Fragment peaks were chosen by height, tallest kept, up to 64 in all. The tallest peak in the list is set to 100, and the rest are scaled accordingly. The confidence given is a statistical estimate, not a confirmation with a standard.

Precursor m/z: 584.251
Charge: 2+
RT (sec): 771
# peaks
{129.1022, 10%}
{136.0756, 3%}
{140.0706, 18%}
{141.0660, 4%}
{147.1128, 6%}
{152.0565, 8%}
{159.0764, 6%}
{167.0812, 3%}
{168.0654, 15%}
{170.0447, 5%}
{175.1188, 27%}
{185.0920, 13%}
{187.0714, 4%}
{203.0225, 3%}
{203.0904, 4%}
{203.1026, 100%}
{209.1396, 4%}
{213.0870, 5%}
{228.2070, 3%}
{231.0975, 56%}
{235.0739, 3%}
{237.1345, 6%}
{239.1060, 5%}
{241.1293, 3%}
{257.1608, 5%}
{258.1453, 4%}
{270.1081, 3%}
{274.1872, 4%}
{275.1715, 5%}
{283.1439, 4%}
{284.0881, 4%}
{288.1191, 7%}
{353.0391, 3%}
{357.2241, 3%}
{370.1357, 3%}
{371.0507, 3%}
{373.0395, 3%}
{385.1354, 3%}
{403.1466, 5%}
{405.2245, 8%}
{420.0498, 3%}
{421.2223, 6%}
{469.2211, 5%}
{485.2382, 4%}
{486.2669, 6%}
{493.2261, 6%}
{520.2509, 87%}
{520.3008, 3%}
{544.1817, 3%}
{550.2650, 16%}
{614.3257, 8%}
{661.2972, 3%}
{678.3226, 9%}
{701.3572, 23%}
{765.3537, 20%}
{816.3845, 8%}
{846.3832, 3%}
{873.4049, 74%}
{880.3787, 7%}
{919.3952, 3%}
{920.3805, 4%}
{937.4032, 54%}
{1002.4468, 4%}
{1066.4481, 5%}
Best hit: TEGDSQEM[+15.9949]VR, 99%
Mods: oxidation on M8 | Intensity explained: 64% | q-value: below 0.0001 | Species: Homo sapiens | Observed mass: 1166.487 Da
Peak annotations: int. EG-CO at 159.0764, y1 at 175.1188, int. EG at 187.0714, a2 at 203.1026, b2-H2O at 213.0870, b2 at 231.0975, y2-NH3 at 257.1608, b3-H2O at 270.1081, y2 at 274.1872, b3 at 288.1191, y3-CH4SO at 357.2241, b4-H2O at 385.1354, b4 at 403.1466, y3 at 421.2223, y4-CH4SO at 486.2669, y4 at 550.2650, y5-CH4SO at 614.3257, y5-NH3 at 661.2972, y5 at 678.3226, y6-CH4SO at 701.3572, y6 at 765.3537, y7-CH4SO at 816.3845, y8-CH4SO at 873.4049, y7 at 880.3787, y8-H2O at 919.3952, y8-NH3 at 920.3805, y8 at 937.4032, y9-CH4SO at 1002.4468, y9 at 1066.4481

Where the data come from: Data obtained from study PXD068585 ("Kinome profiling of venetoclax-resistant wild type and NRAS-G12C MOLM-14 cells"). Origin (species): Homo sapiens. Sample conditions: strain: MOLM-14; material: cells; genotype: NRAS G12C; extract: multiplexed kinase inhibitor bead enrichment. Protein cleavage by trypsin. These are HCD spectra acquired on Q Exactive HF.